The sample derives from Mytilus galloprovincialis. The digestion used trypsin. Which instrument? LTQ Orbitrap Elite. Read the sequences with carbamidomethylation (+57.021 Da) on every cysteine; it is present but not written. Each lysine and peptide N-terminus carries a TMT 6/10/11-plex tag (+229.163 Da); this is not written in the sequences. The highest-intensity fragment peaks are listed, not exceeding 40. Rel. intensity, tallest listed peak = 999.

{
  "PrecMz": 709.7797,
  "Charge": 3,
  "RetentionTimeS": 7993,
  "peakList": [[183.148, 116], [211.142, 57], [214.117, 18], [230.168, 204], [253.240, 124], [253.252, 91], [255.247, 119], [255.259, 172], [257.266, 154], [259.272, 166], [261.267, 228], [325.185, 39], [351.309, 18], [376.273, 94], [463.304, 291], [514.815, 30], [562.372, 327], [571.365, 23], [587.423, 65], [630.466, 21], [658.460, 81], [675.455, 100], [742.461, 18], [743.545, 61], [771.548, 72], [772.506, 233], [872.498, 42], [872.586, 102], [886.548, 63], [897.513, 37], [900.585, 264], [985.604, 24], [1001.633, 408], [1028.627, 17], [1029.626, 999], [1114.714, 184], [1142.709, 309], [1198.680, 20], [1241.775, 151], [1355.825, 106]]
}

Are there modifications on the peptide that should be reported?
Nope.

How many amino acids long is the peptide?
Residue count: 13.

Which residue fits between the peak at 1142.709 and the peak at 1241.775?
The interval measures 99.066 and matches valine (V), residue mass 99.068.

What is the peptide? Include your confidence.
KALEEIVNPIVSK
Chance of being right: 0.99
Runners-up: none in contention

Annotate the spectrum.
- y1 +K, 376.273
- y2 +S, 463.304
- y3 +V, 562.372
- y4 +I, 675.455
- y5 +P, 772.506
- y6 +N, 886.548
- b1 +K, 587.423
- b2 +A, 658.460
- b3 +L, 771.548
- b4 +E, 900.585
- b5 +E, 1029.626
- b6 +I, 1142.709
- b7 +V, 1241.775
- b8 +N, 1355.825
- a2, 630.466
- a3, 743.545
- a4, 872.586
- a5, 1001.633
- a6, 1114.714
- int. PI-CO, 183.148
- int. PI, 211.142
- int. VN, 214.117
- int. NPI, 325.185
- intact tag, 230.168

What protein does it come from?
Endoplasmic reticulum chaperone BIP (MGAL_10B043700, A0A8B6DZ82), residues 671 to 683.

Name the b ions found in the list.
b1, b2, b3, b4, b5, b6, b7 and b8.

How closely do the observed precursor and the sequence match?
Using the theoretical m/z of 709.7834, one obtains an error of -5.2 ppm.

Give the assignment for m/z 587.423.
Ion b1 is the peak at m/z 587.423: the first residue (K), charge 1+.